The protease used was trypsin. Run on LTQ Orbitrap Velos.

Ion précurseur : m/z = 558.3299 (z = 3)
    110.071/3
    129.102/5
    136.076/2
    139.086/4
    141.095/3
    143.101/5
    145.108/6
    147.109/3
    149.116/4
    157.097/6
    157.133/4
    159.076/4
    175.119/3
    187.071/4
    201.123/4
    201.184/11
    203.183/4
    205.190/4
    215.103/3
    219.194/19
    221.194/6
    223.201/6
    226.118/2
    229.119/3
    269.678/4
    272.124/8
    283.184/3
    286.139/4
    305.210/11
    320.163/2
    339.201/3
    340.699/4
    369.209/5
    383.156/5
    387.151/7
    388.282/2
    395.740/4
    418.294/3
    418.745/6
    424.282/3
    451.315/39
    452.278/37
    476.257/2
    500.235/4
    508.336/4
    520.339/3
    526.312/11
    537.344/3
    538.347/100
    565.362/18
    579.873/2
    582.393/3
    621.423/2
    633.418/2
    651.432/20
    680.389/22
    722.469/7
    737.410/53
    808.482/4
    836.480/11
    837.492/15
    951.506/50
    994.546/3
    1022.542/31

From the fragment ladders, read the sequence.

The precursor at m/z 558.3299 with charge 3+ has a neutral mass of 1671.968 Da.

y-ion ladder, read starting at the C-terminus, from H2O plus a proton (19.018):
y1 451.315: +432.297 = K(+304.21)
y2 538.347: +87.032 = S
y3 651.432: +113.085 = L/I
y4 722.469: +71.037 = A
y5 837.492: +115.023 = D
How far from the last y ion to MH+? 835.48 = residues left unassigned

The b ions, taken from the N-terminus, build up from a proton (1.007):
b1 452.278: +451.271 = F with the terminal +304.21
b2 565.362: +113.084 = L/I
b3 680.389: +115.027 = D
b4 737.410: +57.021 = G
b5 836.480: +99.070 = V
b6 951.506: +115.026 = D
b7 1022.542: +71.036 = A
End of the b ladder to MH+ - H2O: 632.42 = residues left unassigned

Calculated mass 1671.966 Da; matched peptide [iTRAQ8plex]-FLDGVDALSK[iTRAQ8plex]. The ladders do not distinguish L from I.

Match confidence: almost certain
Fragment annotation:
| m/z | ion |
|---|---|
| 538.347 | y2 |
| 737.410 | b4 |
| 951.506 | b6 |
| 451.315 | y1 |
| 452.278 | b1 |
| 1022.542 | b7 |
| 680.389 | b3 |
| 651.432 | y3 |
| 565.362 | b2 |
| 837.492 | y5 |
| 305.210 | whole tag |
| 836.480 | b5 |
| 272.124 | int DGV |
| 722.469 | y4 |
| 387.151 | int DGVD |
| 157.097 | int GV |
| 129.102 | int GV-CO |
| 808.482 | a5 |
| 187.071 | int DA |
| 159.076 | int DA-CO |
| 286.139 | int LDG |
| 269.678 | y2++ |
| 201.123 | int LS |
| 994.546 | a7 |
| 229.119 | int LD |
| 424.282 | a1 |
| 215.103 | int VD |
| 520.339 | y2-H2O |
| 633.418 | y3-H2O |